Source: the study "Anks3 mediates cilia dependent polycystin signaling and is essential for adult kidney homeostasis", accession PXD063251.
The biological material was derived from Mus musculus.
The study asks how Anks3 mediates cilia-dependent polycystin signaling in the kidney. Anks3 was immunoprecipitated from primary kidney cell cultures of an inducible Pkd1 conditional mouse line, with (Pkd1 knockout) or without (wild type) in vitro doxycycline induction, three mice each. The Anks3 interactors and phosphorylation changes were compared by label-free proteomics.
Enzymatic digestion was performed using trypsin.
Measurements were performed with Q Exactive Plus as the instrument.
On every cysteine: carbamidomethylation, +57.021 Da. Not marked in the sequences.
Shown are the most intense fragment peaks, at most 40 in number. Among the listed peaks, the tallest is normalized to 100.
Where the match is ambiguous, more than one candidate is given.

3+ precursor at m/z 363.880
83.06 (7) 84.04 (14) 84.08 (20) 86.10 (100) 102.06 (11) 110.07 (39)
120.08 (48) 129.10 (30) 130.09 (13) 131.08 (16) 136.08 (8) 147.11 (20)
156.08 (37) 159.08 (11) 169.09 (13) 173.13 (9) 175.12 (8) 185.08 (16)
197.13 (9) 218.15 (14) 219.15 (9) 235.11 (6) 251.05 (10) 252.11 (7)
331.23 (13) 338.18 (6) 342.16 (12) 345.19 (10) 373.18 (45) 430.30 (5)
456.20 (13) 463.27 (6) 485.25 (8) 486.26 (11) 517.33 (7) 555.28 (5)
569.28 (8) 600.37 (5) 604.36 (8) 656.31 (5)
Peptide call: RSEISSVLAK 99%
Modifications: none
Theoretical neutral mass: 1088.6190 Da
Bonds covered: 7 of 9
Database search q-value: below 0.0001
Residues the ladder does not order: R1-E3
Explained peaks: 147.11 = y1; 218.15 = y2; 331.23 = y3; 430.30 = y4; 517.33 = y5; 604.36 = y6; 373.18 = b3; 486.26 = b4; 129.10 = y1-H2O; 130.09 = y1-NH3; 555.28 = b5-H2O; 345.19 = a3; 84.04 = E-H2O immonium; 84.08 = K-NH3 immonium; 86.10 = L/I immonium; 102.06 = E immonium